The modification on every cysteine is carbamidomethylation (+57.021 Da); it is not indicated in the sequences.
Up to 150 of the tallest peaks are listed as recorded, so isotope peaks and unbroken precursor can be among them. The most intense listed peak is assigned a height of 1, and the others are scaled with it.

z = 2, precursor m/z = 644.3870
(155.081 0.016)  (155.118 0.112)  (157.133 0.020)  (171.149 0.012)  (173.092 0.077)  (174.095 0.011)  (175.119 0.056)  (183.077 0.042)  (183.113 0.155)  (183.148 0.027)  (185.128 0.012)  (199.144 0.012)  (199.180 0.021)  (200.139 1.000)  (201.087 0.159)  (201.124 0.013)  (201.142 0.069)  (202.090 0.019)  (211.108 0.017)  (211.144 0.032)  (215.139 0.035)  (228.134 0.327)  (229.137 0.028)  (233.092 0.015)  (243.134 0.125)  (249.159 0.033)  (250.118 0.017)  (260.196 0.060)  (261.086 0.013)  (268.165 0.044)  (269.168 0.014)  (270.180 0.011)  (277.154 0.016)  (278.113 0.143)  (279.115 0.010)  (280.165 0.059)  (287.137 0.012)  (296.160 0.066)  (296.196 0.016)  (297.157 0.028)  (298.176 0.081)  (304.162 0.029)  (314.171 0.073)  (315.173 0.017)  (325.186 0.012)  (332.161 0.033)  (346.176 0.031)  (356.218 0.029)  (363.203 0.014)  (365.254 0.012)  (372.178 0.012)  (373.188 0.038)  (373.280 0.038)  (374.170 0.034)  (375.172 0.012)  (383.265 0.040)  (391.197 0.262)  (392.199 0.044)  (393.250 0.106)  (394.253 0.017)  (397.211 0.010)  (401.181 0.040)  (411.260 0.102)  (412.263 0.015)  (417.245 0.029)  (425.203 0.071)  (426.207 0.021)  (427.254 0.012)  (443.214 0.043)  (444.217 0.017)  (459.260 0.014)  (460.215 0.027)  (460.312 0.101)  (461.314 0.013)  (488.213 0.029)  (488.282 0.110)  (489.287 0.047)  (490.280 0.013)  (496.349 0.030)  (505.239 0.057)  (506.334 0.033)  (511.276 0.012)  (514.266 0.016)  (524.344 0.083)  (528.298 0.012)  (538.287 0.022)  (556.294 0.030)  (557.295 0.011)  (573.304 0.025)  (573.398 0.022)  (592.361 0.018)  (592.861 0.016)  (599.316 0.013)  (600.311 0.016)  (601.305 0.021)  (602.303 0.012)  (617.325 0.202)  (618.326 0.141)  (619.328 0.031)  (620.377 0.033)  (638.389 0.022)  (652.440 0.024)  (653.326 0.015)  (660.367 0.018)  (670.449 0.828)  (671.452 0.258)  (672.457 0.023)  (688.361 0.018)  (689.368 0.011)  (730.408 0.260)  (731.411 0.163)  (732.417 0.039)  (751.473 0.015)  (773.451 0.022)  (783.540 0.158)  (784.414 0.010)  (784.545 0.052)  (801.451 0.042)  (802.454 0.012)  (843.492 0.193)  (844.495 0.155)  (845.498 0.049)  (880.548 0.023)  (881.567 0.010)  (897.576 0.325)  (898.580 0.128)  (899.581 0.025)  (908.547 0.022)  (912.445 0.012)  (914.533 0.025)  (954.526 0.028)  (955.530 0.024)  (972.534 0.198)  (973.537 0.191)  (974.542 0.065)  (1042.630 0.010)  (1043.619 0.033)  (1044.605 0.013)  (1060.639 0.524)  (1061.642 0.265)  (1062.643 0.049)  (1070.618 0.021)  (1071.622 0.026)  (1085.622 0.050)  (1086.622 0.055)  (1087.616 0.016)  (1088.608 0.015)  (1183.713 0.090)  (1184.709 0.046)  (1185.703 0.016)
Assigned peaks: 183.113 -> internal LS-H2O; 183.148 -> internal IP-CO; 200.139 -> a2; 201.124 -> internal LS; 201.142 -> a2 iso1; 211.108 -> b2-NH3; 211.144 -> internal IP; 228.134 -> b2; 229.137 -> b2 iso1; 249.159 -> internal LY-CO; 250.118 -> internal YN-CO; 260.196 -> y2; 277.154 -> internal LY; 278.113 -> internal YN; 279.115 -> internal YN iso1; 280.165 -> internal PLS-H2O; 298.176 -> internal PLS; 325.186 -> internal NIP; 363.203 -> a3; 373.188 -> b3-H2O; 373.280 -> y3; 374.170 -> b3-NH3; 375.172 -> b3-NH3 iso1; 383.265 -> y7-H2O++; 391.197 -> b3; 392.199 -> b3 iso1; 411.260 -> internal IPLS; 412.263 -> internal IPLS iso1; 460.312 -> y4; 461.314 -> y4 iso1; 488.213 -> b4-NH3; 505.239 -> b4; 524.344 -> internal PLSIL; 573.398 -> y5; 600.311 -> b5-H2O; 652.440 -> y6-H2O; 670.449 -> y6; 671.452 -> y6 iso1; 672.457 -> y6 iso2; 783.540 -> y7; 784.545 -> y7 iso1; 880.548 -> y8-NH3; 897.576 -> y8; 898.580 -> y8 iso1; 899.581 -> y8 iso2; 1042.630 -> y9-H2O; 1043.619 -> y9-NH3; 1060.639 -> y9; 1061.642 -> y9 iso1; 1062.643 -> y9 iso2
Possible peptides: {"NLYNIPLSILK": 0.99}
Mods: none
Calculated mass: 1286.7598 Da
Mass error: -0.3 ppm
Bond coverage: 8 of 10
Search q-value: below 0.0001
Taxon: Aquifex aeolicus
Neutral mass: 1286.759 Da
Order not shown by the fragments: N1-L2, L10-K11

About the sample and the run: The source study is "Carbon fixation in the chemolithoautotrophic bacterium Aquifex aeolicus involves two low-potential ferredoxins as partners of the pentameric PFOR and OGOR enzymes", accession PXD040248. The material is from Aquifex aeolicus. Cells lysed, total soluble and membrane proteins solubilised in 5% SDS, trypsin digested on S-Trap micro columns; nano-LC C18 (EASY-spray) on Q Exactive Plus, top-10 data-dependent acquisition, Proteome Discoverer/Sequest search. Recorded for this sample: strain: VF5; material: cells; medium: SME mineral medium with thiosulfate under H2/CO2; time: late exponential phase; extract: total protein extract (5% SDS), S-Trap digestion. The peptides come from proteins digested with trypsin. Fragment ions were generated by HCD.